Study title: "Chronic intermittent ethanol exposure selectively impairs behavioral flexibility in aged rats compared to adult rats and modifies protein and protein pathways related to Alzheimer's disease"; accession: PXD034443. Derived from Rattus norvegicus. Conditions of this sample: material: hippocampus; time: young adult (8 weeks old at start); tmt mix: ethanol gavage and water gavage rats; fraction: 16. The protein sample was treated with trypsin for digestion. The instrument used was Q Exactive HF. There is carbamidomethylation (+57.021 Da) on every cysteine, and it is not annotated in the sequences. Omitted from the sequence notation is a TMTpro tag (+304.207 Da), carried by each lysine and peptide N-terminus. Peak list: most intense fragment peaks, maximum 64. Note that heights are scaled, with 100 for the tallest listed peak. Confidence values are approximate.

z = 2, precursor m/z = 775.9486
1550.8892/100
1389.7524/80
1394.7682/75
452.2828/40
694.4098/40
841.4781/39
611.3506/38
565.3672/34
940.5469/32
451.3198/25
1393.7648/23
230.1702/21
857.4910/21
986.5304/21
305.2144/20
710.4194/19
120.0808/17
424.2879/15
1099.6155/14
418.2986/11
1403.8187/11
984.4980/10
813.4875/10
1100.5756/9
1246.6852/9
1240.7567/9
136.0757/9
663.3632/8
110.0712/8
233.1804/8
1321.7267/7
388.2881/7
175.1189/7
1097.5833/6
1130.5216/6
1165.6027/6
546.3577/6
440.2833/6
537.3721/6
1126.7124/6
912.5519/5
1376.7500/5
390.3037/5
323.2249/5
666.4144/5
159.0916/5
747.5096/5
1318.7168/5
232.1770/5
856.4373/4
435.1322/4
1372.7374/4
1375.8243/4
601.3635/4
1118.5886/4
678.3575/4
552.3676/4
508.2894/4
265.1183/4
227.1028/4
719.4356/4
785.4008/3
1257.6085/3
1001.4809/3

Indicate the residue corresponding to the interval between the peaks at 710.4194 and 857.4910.
The match is phenylalanine (F): gap 147.0716, residue mass 147.0684.

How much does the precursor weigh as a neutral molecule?
1549.883 Da; that is (m/z − 1.00728) times 2.

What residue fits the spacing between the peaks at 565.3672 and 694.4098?
Taking the difference yields 129.0426, in agreement with glutamate (E), residue mass 129.0426.

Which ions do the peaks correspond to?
[(451.32, "y(1) +K"), (611.35, "y(2) +C"), (710.42, "y(3) +V"), (857.49, "y(4) +F"), (986.53, "y(5) +E"), (1099.62, "y(6) +I"), (452.28, "b(1) +F"), (565.37, "b(2) +I"), (694.41, "b(3) +E"), (841.48, "b(4) +F"), (940.55, "b(5) +V"), (1100.58, "b(6) +C"), (424.29, "a(1)"), (537.37, "a(2)"), (666.41, "a(3)"), (813.49, "a(4)"), (912.55, "a(5)"), (1550.89, "p"), (120.08, "immonium F"), (305.21, "whole tag")]

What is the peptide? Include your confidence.
FIEFVCK (prob. 99%)